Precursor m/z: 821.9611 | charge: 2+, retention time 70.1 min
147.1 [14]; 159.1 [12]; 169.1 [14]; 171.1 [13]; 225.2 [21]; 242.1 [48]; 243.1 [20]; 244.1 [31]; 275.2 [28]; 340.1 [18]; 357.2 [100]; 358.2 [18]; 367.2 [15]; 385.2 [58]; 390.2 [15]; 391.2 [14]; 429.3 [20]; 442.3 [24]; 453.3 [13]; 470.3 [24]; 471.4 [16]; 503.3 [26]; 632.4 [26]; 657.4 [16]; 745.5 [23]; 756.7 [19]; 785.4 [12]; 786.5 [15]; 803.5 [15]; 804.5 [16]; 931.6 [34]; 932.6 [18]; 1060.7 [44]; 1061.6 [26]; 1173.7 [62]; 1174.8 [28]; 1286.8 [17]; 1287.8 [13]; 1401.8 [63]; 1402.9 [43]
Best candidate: LQDILEWLELDKK, probability 0.99
Error: +6.0 ppm
Matched intensity: 74%
Cleavages seen: 11 of 12
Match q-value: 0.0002
Measured neutral mass: 1641.908 Da
Annotated peaks: 357.2 [b3], 1401.8 [y11], 1173.7 [y9], 242.1 [b2], 1060.7 [y8], 1402.9 [y11 13C], 931.6 [y7], 1174.8 [y9 13C], 275.2 [y2], 632.4 [y5], 1061.6 [y8 13C], 503.3 [y4], 470.3 [b4], 442.3 [a4], 745.5 [y6], 225.2 [b2-NH3], 756.7 [y12-H2O^2], 932.6 [y7 13C], 340.1 [b3-NH3], 358.2 [b3 13C], 1286.8 [y10], 390.2 [y3], 147.1 [y1], 453.3 [b4-NH3], 1287.8 [y10 13C], 159.1 [imm(W)]

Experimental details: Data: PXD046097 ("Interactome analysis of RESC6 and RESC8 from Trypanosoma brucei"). Biological source: Trypanosoma brucei. The sample: strain: procyclic form 29-13; material: mitochondrial extract; extract: streptavidin pulldown of biotinylated proteins; genotype: RESC6-TurboID, RESC14 RNAi. The protein sample was treated with trypsin for digestion. Instrument: Orbitrap Fusion Lumos; fragmentation: HCD. Fragment tolerance: 0.5 m/z.